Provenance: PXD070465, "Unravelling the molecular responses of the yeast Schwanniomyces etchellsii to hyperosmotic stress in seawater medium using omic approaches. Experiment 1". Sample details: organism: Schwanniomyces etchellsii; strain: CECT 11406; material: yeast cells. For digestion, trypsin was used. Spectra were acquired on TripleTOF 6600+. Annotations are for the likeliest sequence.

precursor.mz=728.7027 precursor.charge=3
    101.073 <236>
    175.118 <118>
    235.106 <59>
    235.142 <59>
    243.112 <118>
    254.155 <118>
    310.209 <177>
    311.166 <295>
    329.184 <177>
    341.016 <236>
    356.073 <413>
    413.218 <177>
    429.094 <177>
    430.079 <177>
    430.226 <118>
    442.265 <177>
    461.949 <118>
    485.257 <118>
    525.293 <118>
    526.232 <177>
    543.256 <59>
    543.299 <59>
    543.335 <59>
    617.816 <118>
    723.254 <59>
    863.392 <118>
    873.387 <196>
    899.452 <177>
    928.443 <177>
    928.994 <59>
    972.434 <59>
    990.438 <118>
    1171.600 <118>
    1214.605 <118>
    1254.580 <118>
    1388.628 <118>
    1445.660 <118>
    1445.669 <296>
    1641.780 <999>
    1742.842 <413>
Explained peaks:
mz,ion
175.118,y1+ +R
1388.628,y11+
1445.669,y12+ +G
1641.780,y14+ +PV
1742.842,y15+ +T
329.184,b3+ +LSQ
442.265,b4+ +I
863.392,y15-NH3++
311.166,b3-H2O+
525.293,b5-H2O+
430.226,internal SQIT
Sequence: LSQITPVGSDEEFEHLLNR
How sure: 90%
Formula: C95H150N26O33 | Theoretical neutral mass: 2183.0859 Da | Mass error: +0.2 ppm | Share of listed intensity explained: 43% | Bond coverage: 6 of 18 | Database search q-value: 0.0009 | Observed mass: 2183.086 Da | Order not fixed by the main ion series: L1-Q3, P6-V7, S9-N18